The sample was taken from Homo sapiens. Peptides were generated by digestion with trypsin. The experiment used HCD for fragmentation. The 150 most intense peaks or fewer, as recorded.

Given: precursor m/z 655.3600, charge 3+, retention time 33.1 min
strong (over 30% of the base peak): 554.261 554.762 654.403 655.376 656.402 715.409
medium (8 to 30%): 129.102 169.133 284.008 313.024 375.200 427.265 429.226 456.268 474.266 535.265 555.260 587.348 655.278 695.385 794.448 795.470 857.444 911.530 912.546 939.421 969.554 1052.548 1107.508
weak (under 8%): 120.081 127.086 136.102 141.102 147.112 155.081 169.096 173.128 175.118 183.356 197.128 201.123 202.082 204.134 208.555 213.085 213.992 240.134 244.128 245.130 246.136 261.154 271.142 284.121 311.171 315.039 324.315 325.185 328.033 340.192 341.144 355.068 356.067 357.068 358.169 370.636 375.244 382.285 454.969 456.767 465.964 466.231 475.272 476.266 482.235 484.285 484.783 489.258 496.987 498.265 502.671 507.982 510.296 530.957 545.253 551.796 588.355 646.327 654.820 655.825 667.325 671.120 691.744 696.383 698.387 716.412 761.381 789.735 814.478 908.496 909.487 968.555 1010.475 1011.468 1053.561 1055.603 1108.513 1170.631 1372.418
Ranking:
- KQAVGPGGVNSGPVQIVNNK isolated at M+1 [good]
Formula: C84H143N27O27
Intensity explained: 38%
Bonds covered: 14 of 19
Protein match: Prostate tumor-overexpressed gene 1 protein (PTOV1, Q86YD1)
Residues: 237-256
Organism: Homo sapiens
Measured neutral mass: 1963.058 Da (M+1 peak)
Order taken from the database: K1-V4, P6-G8
Peak assignments: y1+ = 147.112 | y2+ = 261.154 | y3+ = 375.200 | y4+ = 474.266 | y5+ = 587.348 | y6+ = 715.409 | y7+ = 814.478 | y8+ = 911.530 | y8++ = 456.268 | y9+ = 968.555 | b4+ = 427.265 | b5+ = 484.285 | b8+ = 695.385 | b9+ = 794.448 | b10+ = 908.496 | b11++ = 498.265 | b12+ = 1052.548 | y1-H2O+ = 129.102 | y2-NH3+ = 244.128 | y3-NH3+ = 358.169 | y6-NH3+ = 698.387 | y9-NH3++ = 476.266 | y19-NH3++ = 909.487 | b2-NH3+ = 240.134 | b2-H2O++ = 120.081 | b3-NH3+ = 311.171 | b11-H2O++ = 489.258 | internal-GP-CO = 127.086 | internal-GP = 155.081 | internal-PV-CO = 169.133 | internal-PV = 197.128 | internal-NS = 202.082 | internal-GVN = 271.142 | internal-PVQ = 325.185 | y8++ M+1 = 456.767 | y4+ M+1 = 475.272 | y5+ M+1 = 588.355 | b8+ M+1 = 696.383 | y6+ M+1 = 716.412 | y9+ M+1 = 969.554 | b12+ M+1 = 1053.561